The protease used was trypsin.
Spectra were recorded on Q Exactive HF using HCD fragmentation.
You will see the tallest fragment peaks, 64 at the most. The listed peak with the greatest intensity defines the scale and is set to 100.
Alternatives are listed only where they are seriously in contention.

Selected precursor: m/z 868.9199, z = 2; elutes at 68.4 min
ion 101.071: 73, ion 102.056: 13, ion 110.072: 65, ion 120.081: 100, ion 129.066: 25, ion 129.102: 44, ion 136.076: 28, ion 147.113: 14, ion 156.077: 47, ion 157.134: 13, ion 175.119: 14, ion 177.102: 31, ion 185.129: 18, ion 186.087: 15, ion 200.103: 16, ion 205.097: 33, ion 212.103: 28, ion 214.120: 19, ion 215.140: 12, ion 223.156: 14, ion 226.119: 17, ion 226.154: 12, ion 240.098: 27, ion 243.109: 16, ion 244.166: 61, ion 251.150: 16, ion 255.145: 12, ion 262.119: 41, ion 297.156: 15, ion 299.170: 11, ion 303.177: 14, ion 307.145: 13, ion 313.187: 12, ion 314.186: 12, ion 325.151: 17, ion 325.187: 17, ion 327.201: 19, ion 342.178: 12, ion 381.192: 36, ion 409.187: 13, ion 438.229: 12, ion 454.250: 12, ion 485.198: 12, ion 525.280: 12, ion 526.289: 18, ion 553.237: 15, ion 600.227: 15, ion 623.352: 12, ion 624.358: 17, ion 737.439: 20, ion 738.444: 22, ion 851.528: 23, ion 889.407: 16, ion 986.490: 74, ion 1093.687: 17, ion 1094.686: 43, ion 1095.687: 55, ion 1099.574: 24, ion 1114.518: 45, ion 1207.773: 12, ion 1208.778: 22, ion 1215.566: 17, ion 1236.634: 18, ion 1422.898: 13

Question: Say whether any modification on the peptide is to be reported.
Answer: No reportable modification.

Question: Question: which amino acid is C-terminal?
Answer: That is histidine (H).

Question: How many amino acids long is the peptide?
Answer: It contains 16 residues.

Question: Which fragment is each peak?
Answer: 156.077 y1 +H, 255.145 y2 +V, 889.407 y8, 1114.518 y10 +PQ, 1215.566 y11 +T, 205.097 b2 +GF, 262.119 b3 +G, 409.187 b4 +F, 177.102 a2, 381.192 a4, 485.198 internal-PQSGD, 600.227 internal-PQSGDD, 101.071 imm Q, 110.072 imm H, 120.081 imm F

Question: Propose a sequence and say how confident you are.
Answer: {"GFGFITPQSGDDLFVH": "high"}

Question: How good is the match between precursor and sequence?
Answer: Calculated m/z: 868.9176; error: +2.7 ppm.

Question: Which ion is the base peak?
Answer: m/z 120.081 represents imm F, namely the immonium ion of phenylalanine.

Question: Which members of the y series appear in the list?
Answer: y1, y2, y8, y10 and y11.

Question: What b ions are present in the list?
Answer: b2, b3 and b4.